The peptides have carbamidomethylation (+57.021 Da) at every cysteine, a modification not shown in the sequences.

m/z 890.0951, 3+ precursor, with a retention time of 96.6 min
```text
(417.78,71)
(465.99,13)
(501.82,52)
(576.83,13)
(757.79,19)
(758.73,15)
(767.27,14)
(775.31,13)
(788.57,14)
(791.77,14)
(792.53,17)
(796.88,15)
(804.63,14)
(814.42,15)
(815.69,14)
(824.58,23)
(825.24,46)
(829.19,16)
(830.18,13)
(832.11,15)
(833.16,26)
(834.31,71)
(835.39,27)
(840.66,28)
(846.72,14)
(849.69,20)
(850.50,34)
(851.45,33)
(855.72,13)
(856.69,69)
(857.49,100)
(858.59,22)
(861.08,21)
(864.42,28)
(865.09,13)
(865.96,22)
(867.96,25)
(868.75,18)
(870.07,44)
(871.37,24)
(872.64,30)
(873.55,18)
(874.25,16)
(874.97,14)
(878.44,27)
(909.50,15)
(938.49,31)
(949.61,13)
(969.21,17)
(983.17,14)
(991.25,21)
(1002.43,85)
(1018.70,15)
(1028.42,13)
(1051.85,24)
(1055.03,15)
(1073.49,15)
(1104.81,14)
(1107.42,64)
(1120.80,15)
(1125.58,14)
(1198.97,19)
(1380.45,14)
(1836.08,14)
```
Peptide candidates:
- S[+79.9663]SSLPGTACLEQLLEPAPPPAEPAR | 25%
- SS[+79.9663]SLPGTACLEQLLEPAPPPAEPAR | 20%
- SSS[+79.9663]LPGTACLEQLLEPAPPPAEPAR | 15%
Neutral mass: 2667.263 Da
Annotated peaks for the first candidate: [(857.49, "p-98^3"), (1002.43, "y10"), (834.31, "y8"), (417.78, "y8^2"), (1107.42, "y21^2"), (501.82, "y10^2"), (825.24, "b15-18^2"), (864.42, "y16^2"), (835.39, "y8 M+1")]

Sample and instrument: The sample derives from Mus musculus. Sample details: material: hippocampus; time: 9 months of age; extract: TiO2-enriched phosphopeptides. Digestion of the proteins employed trypsin. Mass spectrometer LTQ Orbitrap Elite, fragmentation CID. Fragment masses are of low resolution, good to about 0.5 m/z.